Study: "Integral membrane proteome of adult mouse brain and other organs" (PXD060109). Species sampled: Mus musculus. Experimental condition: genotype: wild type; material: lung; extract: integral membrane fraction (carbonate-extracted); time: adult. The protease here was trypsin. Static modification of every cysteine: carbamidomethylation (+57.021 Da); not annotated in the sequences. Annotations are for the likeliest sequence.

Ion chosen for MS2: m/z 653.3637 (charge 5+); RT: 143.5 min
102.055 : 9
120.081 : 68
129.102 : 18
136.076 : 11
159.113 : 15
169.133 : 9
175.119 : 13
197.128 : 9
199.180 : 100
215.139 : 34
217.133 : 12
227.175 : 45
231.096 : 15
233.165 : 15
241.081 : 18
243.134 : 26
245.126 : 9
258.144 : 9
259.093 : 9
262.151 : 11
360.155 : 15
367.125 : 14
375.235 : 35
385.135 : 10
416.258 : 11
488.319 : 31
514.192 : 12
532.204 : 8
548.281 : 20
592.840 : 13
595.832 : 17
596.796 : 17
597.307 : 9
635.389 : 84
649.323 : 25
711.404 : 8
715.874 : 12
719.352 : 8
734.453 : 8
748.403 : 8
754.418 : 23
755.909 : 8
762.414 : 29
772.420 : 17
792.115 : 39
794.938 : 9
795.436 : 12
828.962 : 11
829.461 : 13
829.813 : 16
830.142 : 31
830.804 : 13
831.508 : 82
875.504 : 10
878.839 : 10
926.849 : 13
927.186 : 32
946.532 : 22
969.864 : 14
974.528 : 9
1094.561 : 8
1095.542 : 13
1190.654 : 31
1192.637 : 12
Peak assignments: 175.119 y1, 262.151 y2, 375.235 y3, 488.319 y4, 635.389 y5, 734.453 y6, 831.508 y7, 416.258 y7^2+, 946.532 y8, 1190.654 y10, 595.832 y10^2+, 711.404 y18^3+, 754.418 y19^3+, 792.115 y20^3+, 829.813 y21^3+, 878.839 y22^3+, 926.849 y24^3+, 969.864 y25^3+, 227.175 b2, 245.126 y2-17, 199.180 a2, 169.133 int. PV-28, 197.128 int. PV, 215.139 int. LE-28, 231.096 int. EE-28, 241.081 int. EE-18, 243.134 int. LE, 259.093 int. EE, 360.155 int. PFD, 102.055 imm(E), 120.081 imm(F), 830.142 y21^3+ 13C, 927.186 y24^3+ 13C
Shortlist:
1. ILEEGSFLLEVLRKMEGKPFDPVFILSR (prob. 0.99)
Molecular formula: C152H244N36O41S | Precursor mass error: -0.4 ppm | Explained intensity: 69% | Bonds covered: 17 of 27 | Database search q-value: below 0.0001 | Source protein: Cytochrome P450 2F2 (Cyp2f2, P33267) | Protein positions: 146-173 | Species: Mus musculus | Precursor neutral mass: 3261.782 Da | Order taken from the database: G5-S6, V11-K18, P19-F20
Probably co-isolated: SVAALLAGTTEAILTPFER, 3+, precursor 654.03. Ions: 258.144 b3, 548.281 y4, 762.414 y6, 875.504 y7